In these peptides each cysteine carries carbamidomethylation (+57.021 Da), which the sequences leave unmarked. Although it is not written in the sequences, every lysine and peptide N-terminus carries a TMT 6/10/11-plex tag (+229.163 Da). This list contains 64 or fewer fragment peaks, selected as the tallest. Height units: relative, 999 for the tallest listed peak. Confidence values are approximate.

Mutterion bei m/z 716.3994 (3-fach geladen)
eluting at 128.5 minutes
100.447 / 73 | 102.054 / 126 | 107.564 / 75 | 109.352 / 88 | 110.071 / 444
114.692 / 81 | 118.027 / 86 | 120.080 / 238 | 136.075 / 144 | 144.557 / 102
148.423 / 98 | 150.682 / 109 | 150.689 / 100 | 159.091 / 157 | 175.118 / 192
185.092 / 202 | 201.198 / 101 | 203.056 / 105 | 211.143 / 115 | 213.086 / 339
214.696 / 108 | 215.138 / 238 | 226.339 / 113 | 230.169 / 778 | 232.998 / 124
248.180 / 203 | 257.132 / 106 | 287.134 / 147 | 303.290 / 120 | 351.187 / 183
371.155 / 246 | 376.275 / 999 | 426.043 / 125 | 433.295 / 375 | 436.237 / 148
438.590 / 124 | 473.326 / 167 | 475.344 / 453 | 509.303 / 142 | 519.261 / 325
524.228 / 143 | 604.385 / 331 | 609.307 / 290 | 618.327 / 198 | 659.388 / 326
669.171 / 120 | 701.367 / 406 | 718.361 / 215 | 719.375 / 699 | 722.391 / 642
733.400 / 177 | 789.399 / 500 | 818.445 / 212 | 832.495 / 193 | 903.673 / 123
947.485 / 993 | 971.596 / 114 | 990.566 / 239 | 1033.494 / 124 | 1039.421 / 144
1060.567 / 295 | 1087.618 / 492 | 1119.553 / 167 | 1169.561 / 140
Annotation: immonium E at 102.054, intact tag at 230.169, int PSAD at 371.155, y1 at 376.275, y2 at 475.344, b3 at 519.261, y3 at 604.385, b4 at 618.327, b5-H2O at 701.367, b5 at 719.375, b6 at 818.445, y5 at 832.495, b7 at 947.485, y7 at 990.566, b8 at 1060.567, y8 at 1087.618
Assignment: SSDVTVELPSADLEVK (0.99)
Elemental formula: C88[13C]8H161N19[15N]2O33
Monoisotopic mass: 2146.1775 Da
Precursor error: -0.5 ppm
Intensity explained: 45%
Cleavages seen: 11 of 15
Measured neutral mass: 2146.176 Da

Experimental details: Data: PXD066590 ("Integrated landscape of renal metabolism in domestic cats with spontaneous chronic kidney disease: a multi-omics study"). The analysed material came from Felis catus. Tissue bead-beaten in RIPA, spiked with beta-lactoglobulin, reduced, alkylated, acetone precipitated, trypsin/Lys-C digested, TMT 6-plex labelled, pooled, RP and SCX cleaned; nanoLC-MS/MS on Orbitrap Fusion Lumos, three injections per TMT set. The sample: material: kidney cortex. The peptides come from proteins digested with trypsin. Instrument | Orbitrap Fusion Lumos.